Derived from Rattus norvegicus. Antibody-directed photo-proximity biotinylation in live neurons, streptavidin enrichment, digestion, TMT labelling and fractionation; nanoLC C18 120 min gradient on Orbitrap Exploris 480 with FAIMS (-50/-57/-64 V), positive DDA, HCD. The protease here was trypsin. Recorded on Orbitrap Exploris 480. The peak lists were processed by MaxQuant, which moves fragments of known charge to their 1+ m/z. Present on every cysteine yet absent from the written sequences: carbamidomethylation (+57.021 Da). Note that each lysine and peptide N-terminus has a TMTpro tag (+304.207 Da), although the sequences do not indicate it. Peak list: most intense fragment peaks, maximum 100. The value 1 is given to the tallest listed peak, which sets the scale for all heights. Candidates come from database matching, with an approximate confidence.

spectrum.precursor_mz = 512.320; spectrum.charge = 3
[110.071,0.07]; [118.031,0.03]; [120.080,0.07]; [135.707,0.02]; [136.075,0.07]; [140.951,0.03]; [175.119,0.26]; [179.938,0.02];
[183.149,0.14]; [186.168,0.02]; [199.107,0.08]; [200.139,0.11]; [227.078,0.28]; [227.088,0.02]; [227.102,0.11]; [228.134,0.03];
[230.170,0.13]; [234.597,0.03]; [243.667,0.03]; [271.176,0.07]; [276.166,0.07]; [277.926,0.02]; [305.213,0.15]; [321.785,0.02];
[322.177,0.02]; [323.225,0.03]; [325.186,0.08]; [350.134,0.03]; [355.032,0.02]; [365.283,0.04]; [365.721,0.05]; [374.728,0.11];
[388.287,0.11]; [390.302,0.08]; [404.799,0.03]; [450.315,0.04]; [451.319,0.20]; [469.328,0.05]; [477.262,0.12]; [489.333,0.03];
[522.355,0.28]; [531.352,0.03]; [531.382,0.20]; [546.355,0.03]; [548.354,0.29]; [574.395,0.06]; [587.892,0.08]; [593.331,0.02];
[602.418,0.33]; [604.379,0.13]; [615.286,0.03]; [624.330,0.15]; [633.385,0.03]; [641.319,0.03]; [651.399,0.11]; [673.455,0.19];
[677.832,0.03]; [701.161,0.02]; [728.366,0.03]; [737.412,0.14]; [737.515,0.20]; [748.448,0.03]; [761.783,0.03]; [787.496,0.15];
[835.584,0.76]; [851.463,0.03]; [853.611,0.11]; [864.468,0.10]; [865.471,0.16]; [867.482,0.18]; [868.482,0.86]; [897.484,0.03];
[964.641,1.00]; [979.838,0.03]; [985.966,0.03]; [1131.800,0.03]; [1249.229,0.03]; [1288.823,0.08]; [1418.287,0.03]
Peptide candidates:
1. ILAANPEAK [0.99]
Mods: only the fixed ones; Formula: C57[13C]14H121N13[15N]4O19; Backbone bonds with an ion: 7 of 8; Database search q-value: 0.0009; Precursor neutral mass: 1533.938 Da
Peak assignments: 451.319 y(1) +K; 522.355 y(2) +A; 651.399 y(3) +E; 748.448 y(4) +P; 374.728 y(4)^2; 531.382 b(2) +IL; 602.418 b(3) +A; 673.455 b(4) +A; 787.496 b(5) +N; 633.385 y(3)-18; 365.721 y(4)-18^2; 390.302 a(1); 305.213 tag ion